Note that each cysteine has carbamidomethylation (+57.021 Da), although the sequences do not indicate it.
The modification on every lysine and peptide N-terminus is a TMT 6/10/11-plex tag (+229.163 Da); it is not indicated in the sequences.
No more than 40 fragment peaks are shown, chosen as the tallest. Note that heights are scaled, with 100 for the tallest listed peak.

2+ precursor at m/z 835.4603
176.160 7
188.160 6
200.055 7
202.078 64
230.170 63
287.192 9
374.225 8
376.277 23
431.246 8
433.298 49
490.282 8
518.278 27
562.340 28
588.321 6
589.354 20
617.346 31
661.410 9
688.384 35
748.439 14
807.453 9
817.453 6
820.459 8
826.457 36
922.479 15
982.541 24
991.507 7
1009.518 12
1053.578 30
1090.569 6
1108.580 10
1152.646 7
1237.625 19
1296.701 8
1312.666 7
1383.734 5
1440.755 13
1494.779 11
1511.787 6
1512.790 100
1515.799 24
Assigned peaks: intact tag at 230.170, b1 at 287.192, b2 at 374.225, y1 at 376.277, b3 at 431.246, y2 at 433.298, a4 at 490.282, b4 at 518.278, y3 at 562.340, a5 at 589.354, b5 at 617.346, y4 at 661.410, b6 at 688.384, y5 at 748.439, parent-H2O++ at 826.457, b8 at 922.479, y7 at 982.541, b9-H2O at 991.507, b9 at 1009.518, y8 at 1053.578, b10-H2O at 1090.569, b10 at 1108.580, y9 at 1152.646, b11 at 1237.625, y11 at 1296.701, y12 at 1383.734
Call: GSGSVAFSSVEGK
Confidence in the match: 0.99
Calculated mass: 1668.9088 Da | Error: -1.7 ppm | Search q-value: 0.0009 | Order taken from the database: F7-S8

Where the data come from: Organism: Chryseobacterium sp. P567. The sample: strain: WX1; material: cells; time: 24 h; medium: doxycycline degradation medium. The peptides result from digestion with trypsin. MS instrument: Orbitrap Exploris 480 | fragmentation: HCD.